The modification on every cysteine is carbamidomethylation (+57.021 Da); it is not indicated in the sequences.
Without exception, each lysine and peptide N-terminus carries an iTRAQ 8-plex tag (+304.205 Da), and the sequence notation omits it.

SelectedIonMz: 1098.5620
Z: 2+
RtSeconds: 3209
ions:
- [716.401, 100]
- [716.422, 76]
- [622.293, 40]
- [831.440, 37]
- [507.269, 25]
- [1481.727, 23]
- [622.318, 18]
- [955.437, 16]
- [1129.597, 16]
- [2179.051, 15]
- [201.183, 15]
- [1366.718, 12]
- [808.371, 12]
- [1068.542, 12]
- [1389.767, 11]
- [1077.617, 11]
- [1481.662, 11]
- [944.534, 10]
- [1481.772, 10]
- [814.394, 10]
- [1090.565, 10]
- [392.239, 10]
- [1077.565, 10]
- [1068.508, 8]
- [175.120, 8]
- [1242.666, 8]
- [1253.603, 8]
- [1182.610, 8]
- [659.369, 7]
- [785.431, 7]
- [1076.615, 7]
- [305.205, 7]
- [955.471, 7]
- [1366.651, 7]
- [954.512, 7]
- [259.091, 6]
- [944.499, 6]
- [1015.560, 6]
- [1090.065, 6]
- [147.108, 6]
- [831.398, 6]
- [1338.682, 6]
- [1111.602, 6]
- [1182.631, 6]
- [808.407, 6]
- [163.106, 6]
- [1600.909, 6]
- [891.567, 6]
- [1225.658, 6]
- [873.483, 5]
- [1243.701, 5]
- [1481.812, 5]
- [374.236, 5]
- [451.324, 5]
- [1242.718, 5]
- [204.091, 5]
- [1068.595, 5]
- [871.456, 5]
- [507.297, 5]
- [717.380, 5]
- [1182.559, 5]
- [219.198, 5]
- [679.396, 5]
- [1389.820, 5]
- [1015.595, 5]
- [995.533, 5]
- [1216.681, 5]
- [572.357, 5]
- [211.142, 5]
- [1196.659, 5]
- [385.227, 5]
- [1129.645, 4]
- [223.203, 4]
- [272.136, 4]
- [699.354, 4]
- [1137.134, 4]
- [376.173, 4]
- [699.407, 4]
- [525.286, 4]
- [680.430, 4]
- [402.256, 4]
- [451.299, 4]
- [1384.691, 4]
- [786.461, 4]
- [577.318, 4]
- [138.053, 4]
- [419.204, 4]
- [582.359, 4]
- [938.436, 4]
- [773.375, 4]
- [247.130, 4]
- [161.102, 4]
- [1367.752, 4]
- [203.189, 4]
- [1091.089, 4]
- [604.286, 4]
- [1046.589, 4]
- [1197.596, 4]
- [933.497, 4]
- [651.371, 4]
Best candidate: SDDWFLNALNGSGLLNR
Conf.: near certain, 99%
Mods: only the fixed ones
Formula: C90[13C]7H150N27[15N]O30
Monoisotopic mass: 2195.1278 Da
Mass error: -8.3 ppm
Explained intensity: 32%
Bonds covered: 13 of 16
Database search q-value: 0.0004
Neutral mass: 2195.109 Da
Order not fixed by the main ion series: G13-N16
Peak annotations:
716.401 y7
622.293 b3
507.269 b2
955.437 b5
1366.718 b9
808.371 b4
1068.542 b6
1090.565 prec-NH3++ 13C
392.239 b1
175.120 y1
1253.603 b8
659.369 y6
1090.065 prec-NH3++
1111.602 y11-NH3
1182.559 b7
572.357 y5
272.136 y2-NH3
604.286 b3-H2O

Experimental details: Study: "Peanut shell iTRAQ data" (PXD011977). The specimen is from Arachis hypogaea. Proteins were subjected to digestion with trypsin. Mass spectrometer: TripleTOF 5600.